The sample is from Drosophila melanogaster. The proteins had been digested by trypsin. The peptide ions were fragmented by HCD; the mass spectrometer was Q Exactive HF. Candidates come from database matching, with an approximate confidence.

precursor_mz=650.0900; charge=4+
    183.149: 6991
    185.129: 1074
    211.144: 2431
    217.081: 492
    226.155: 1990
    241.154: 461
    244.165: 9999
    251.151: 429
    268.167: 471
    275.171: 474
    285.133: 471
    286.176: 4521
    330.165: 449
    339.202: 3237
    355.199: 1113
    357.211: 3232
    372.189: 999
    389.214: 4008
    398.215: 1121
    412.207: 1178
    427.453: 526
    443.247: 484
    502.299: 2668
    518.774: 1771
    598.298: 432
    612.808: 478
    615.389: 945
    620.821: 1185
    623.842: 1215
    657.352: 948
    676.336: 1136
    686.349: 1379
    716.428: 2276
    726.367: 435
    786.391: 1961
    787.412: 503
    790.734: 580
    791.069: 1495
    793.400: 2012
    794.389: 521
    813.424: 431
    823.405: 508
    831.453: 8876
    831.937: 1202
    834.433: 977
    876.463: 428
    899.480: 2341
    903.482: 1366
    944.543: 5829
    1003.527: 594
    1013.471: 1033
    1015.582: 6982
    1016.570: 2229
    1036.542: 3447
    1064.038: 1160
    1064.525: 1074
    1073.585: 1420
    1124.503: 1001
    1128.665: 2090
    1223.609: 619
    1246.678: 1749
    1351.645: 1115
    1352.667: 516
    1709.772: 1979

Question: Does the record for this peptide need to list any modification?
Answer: Modifications to report: none.

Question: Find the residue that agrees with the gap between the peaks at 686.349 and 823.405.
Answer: The observed gap, 137.056, agrees with the residue mass of histidine (H), 137.059.

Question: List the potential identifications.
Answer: PLQAEFHLSEAQPIHLEANVEPK
Confidence: very high

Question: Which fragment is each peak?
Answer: [(183.149, "a2"), (211.144, "b2"), (226.155, "y2-H2O"), (244.165, "y2"), (330.165, "internal-LSE"), (339.202, "b3"), (355.199, "y3-H2O"), (398.215, "internal-FHL"), (412.207, "b7^2+"), (518.774, "y9^2+"), (623.842, "y11^2+"), (657.352, "y6"), (676.336, "b12^2+"), (686.349, "b6"), (786.391, "y7"), (823.405, "b7"), (899.480, "y8"), (1036.542, "y9"), (1223.609, "b11"), (1246.678, "y11")]

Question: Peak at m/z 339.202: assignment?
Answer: The ion b3 accounts for m/z 339.202: the first 3 residues (PLQ), charge 1+.

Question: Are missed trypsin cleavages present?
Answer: No missed cleavages.

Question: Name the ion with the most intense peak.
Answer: m/z 244.165: y2, the last 2 residues (PK), charge 1+.